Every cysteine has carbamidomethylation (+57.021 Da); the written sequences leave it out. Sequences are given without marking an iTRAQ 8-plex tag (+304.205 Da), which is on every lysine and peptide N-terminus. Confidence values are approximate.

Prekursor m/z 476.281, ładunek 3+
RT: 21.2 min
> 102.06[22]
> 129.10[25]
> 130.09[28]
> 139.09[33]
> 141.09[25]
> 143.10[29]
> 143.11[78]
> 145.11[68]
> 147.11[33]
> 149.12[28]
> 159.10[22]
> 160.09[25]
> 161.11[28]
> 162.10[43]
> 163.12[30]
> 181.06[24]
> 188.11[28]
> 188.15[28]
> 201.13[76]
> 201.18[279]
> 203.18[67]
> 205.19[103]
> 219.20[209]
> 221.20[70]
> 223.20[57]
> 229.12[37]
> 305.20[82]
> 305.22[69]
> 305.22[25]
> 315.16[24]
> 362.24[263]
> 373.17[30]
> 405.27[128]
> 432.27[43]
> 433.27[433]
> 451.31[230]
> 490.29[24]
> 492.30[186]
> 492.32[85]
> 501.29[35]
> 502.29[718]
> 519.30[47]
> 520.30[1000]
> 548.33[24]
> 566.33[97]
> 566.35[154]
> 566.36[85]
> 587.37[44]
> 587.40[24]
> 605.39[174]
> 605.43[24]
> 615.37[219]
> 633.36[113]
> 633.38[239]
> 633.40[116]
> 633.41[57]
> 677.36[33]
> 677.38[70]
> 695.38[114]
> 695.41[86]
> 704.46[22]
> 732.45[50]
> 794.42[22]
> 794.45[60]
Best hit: GASIVEDK (very high, 99%)
Theoretical neutral mass: 1425.8289 Da
Explained intensity: 61%
Cleavages seen: 7 of 7
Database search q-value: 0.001
Species: Felis catus
Precursor neutral mass: 1425.821 Da
Assignments:
451.31 → y1
566.35 → y2
695.38 → y3
794.45 → y4
362.24 → b1
433.27 → b2
520.30 → b3
633.38 → b4
732.45 → b5
548.33 → y2-H2O
677.38 → y3-H2O
502.29 → b3-H2O
615.37 → b4-H2O
405.27 → a2
492.30 → a3
605.39 → a4
704.46 → a5
102.06 → E immonium

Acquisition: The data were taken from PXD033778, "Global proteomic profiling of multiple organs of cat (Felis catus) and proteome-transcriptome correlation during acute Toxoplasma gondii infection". The material is from Felis catus. The peptides result from digestion with trypsin. Instrument | TripleTOF 5600.